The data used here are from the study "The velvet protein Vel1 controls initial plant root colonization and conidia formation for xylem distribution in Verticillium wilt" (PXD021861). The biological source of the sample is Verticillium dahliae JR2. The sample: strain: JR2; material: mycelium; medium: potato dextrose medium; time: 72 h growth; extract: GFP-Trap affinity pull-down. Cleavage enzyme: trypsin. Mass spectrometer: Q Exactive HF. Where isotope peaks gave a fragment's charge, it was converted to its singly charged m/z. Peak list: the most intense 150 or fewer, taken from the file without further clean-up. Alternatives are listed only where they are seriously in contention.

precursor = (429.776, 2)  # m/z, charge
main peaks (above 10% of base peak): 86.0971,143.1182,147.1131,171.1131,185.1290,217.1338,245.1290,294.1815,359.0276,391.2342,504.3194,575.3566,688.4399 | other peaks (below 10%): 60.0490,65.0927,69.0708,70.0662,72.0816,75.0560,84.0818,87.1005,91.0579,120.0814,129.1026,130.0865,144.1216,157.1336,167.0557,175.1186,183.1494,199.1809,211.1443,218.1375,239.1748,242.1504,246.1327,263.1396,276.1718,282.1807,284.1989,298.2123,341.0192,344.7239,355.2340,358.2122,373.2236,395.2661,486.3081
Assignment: GIIALPFK
Match confidence: firm
Modifications: none
Explained intensity: 92%
Source protein: CAP20 protein (BJF96_g4915, A0A2J8C426)
Taxon: Verticillium dahliae
Observed mass: 857.537 Da
Residues the ladder does not order: G1-I2
Matched peaks: 70.0662 = Imm-P; 84.0818 = Imm-K-NH3; 86.0971 = Imm-L/I; 87.1005 = Imm-L/I M+1; 120.0814 = Imm-F; 129.1026 = y1-H2O+; 130.0865 = y1-NH3+; 143.1182 = a2+; 144.1216 = a2+ M+1; 147.1131 = y1+; 157.1336 = internal-IA-CO; 171.1131 = b2+; 183.1494 = internal-LP-CO; 185.1290 = internal-IA; 211.1443 = internal-LP; 217.1338 = internal-PF-CO; 218.1375 = internal-PF-CO M+1; 245.1290 = internal-PF; 246.1327 = internal-PF M+1; 276.1718 = y2-H2O+; 282.1807 = internal-ALP; 284.1989 = b3+; 294.1815 = y2+; 298.2123 = internal-IIA; 344.7239 = y6++; 355.2340 = b4+; 358.2122 = internal-LPF; 373.2236 = y3-H2O+; 391.2342 = y3+; 395.2661 = internal-IALP; 486.3081 = y4-H2O+; 504.3194 = y4+; 575.3566 = y5+; 688.4399 = y6+